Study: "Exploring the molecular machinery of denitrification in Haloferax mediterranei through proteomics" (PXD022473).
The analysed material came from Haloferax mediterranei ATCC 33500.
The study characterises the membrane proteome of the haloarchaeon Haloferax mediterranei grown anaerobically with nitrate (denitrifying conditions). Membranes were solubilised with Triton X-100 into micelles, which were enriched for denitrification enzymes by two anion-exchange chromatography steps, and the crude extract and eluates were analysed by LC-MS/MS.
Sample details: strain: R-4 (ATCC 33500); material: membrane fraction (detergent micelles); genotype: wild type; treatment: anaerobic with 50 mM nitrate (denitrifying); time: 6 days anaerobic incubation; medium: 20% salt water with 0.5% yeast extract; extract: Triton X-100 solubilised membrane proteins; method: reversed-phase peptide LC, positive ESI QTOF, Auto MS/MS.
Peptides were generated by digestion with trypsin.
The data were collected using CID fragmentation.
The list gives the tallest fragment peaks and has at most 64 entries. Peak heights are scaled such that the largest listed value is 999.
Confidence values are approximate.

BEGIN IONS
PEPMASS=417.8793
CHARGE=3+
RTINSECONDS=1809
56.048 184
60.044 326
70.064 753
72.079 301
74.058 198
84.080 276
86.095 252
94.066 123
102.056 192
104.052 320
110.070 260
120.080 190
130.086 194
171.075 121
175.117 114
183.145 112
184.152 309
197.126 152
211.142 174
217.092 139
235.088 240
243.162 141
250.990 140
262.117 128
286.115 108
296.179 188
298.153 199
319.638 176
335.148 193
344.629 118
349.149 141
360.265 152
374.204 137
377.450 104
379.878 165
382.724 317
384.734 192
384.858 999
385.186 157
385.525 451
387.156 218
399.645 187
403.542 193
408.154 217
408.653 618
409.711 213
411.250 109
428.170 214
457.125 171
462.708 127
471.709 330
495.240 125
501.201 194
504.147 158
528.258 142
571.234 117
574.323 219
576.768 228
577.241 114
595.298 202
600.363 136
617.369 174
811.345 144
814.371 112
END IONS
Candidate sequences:
1. VPIESMPGHER, very high
PTMs: none
Elemental formula: C53H86N16O17S
Calculated monoisotopic mass: 1250.6078 Da
Error: +6.6 ppm
Share of listed intensity explained: 28%
Bonds covered: 5 of 10
Fragment assignments: {"60.04": "S immonium", "70.06": "P immonium", "72.08": "V immonium", "86.10": "L/I immonium", "102.06": "E immonium", "104.05": "M immonium", "110.07": "H immonium", "175.12": "y1+", "197.13": "b2+", "298.15": "y5++", "462.71": "y8-H2O++", "471.71": "y8++", "528.26": "y9++", "576.77": "y10++", "595.30": "y5+"}